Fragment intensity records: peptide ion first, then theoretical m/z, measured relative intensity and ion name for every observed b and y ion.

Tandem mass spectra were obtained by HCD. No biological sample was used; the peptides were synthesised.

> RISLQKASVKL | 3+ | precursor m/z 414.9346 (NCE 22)
132.102 40 y1
259.171 4 y5^2+
260.197 14 y2
323.218 9 y6^2+
357.224 8 b3
399.253 21 b7^2+
442.769 5 b8^2+
446.297 15 y4
470.309 26 b4
492.303 26 b9^2+
517.334 32 y5
556.351 100 b10^2+
598.367 47 b5
645.429 17 y6
726.462 6 b6
983.600 5 b9

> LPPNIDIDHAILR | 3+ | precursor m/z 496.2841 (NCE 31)
175.119 4 y1
211.144 15 b2
288.203 3 y2
305.195 9 y5^2+
362.709 3 y6^2+
401.287 9 y3
419.251 5 y7^2+
472.324 10 y4
476.764 4 y8^2+
533.306 9 y9^2+
590.328 20 y10^2+
609.383 15 y5
638.854 100 y11^2+
687.380 20 y12^2+
724.410 11 y6
837.494 8 y7
952.521 18 y8
1065.605 9 y9
1179.648 3 y10

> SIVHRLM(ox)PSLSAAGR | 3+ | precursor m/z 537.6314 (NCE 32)
175.119 5 y1
201.123 37 b2
231.127 1 y5^2+
297.180 3 b5^2+
300.192 3 b3
303.178 5 y3
353.722 8 b6^2+
374.215 10 y4
379.711 8 y8^2+
427.239 17 b7^2+
437.251 2 b4
461.247 34 y5
475.766 3 b8^2+
519.282 10 b9^2+
574.331 22 y6
575.824 1 b10^2+
587.822 21 y11^2+
593.352 5 b5
656.351 76 y12^2+
661.363 21 y7
705.885 100 y13^2+
758.416 39 y8
853.471 7 b7
1018.535 2 y10

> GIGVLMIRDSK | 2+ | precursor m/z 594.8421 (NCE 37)
147.113 19 y1
171.113 35 b2
228.134 60 b3
234.145 15 y2
327.203 13 b4
349.172 5 y3
375.202 2 y6^2+
431.744 9 y7^2+
440.287 2 b5
481.279 4 y8^2+
505.273 9 y4
509.789 7 y9^2+
618.357 29 y5
749.397 59 y6
862.482 100 y7
955.539 9 b9
961.550 9 y8
1018.571 64 y9

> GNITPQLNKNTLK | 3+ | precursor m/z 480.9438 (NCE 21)
172.072 16 b2
285.156 5 b3
386.203 2 b4
479.788 2 y8^2+
528.314 100 y9^2+
578.838 68 y10^2+
635.380 44 y11^2+
830.509 1 y7

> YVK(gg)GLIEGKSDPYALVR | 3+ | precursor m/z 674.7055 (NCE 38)
175.119 17 y1
263.139 3 b2
274.187 2 y2
359.716 4 y6^2+
387.271 4 y3
458.309 10 y4
505.277 6 b3
553.304 3 y10^2+
617.825 2 y11^2+
621.372 7 y5
674.367 7 y12^2+
675.382 4 b5
718.425 100 y6
730.909 2 y13^2+
759.420 4 y14^2+
833.452 8 y7
880.489 3 y15^2+
920.484 19 y8
1048.579 3 y9
1105.600 16 y10
1234.643 11 y11
1347.727 5 y12

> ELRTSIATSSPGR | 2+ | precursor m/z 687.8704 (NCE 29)
175.119 7 y1
243.134 1 b2
329.193 6 y3
399.235 5 b3
416.225 2 y4
503.257 3 y5
566.807 3 y11^2+
604.305 5 y6
623.349 100 y12^2+
675.342 10 y7
700.399 1 b6
771.436 2 b7
788.426 3 y8
872.484 2 b8
875.458 3 y9
959.516 2 b9
976.506 8 y10
1046.548 8 b10
1200.622 3 b12

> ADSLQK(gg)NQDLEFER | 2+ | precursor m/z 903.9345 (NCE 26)
175.119 18 y1
187.071 2 b2
274.103 20 b3
304.162 15 y2
387.187 15 b4
451.230 41 y3
515.246 18 b5
580.273 36 y4
646.815 12 y9^2+
693.357 34 y5
710.844 29 y10^2+
757.384 33 b6
767.386 23 y11^2+
808.384 41 y6
810.902 59 y12^2+
868.416 10 y13^2+
871.427 12 b7
936.442 35 y7
999.485 11 b8
1050.485 100 y8
1114.512 9 b9
1227.596 10 b10
1292.623 73 y9
1356.639 11 b11
1420.682 23 y10
1503.707 3 b12
1632.750 4 b13

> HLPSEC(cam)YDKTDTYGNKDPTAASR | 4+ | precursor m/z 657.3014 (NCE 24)
251.150 41 b2
301.666 3 y6^2+
359.180 2 y7^2+
404.225 1 y4
423.227 1 y8^2+
542.269 2 y15^3+
564.278 2 b5
590.291 1 y11^2+
602.326 25 y6
640.815 3 y12^2+
673.788 2 b11^2+
675.627 23 b17^3+
688.309 2 y18^3+
717.353 9 y7
724.308 3 b6
748.852 3 y14^2+
760.334 1 y20^3+
792.685 100 y21^3+
812.900 1 y15^2+
830.380 8 y22^3+
870.413 1 y16^2+
955.423 1 b16^2+
1002.399 1 b8
1012.936 1 b17^2+

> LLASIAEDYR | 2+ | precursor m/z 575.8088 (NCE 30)
175.119 3 y1
227.175 50 b2
298.213 9 b3
338.182 34 y2
383.690 2 y6^2+
385.245 6 b4
453.209 5 y3
582.252 11 y4
653.289 46 y5
766.373 18 y6
853.405 43 y7
924.442 100 y8
1037.526 9 y9

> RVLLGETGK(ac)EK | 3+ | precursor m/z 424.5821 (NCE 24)
147.113 6 y1
241.676 4 b4^2+
252.145 4 y4^2+
256.177 7 b2
270.187 3 b5^2+
276.155 11 y2
302.669 31 y5^2+
369.261 100 b3
385.232 7 b7^2+
446.261 12 y3
482.345 62 b4
503.282 73 y4
539.366 67 b5
604.330 78 y5
668.409 55 b6
733.373 9 y6
790.394 23 y7

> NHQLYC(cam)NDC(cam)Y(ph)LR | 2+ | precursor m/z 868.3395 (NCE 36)
175.119 21 y1
252.109 100 b2
380.168 37 b3
493.252 6 b4
691.263 27 y4
806.290 5 y5
920.333 11 y6
1080.364 12 y7
1243.427 26 y8
1356.511 17 y9

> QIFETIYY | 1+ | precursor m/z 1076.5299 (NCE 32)
242.150 100 b2
345.145 26 y2
389.218 41 b3
518.261 20 b4
619.309 28 b5

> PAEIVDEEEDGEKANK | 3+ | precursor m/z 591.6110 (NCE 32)
131.081 5 y2^2+
147.113 42 y1
169.097 77 b2
261.156 23 y2
298.140 100 b3
323.680 21 y6^2+
332.193 23 y3
381.193 18 y7^2+
411.224 58 b4
445.714 10 y8^2+
460.288 21 y4
510.236 7 y9^2+
574.757 14 y10^2+
589.330 5 y5
625.319 39 b6
632.270 36 y11^2+
646.352 44 y6
681.805 63 y12^2+
738.347 38 y13^2+
754.362 22 b7
761.379 49 y7
802.868 42 y14^2+
838.386 38 y15^2+
883.404 13 b8
890.421 42 y8
1019.464 26 y9
1148.507 12 y10
1263.534 40 y11
1362.602 13 y12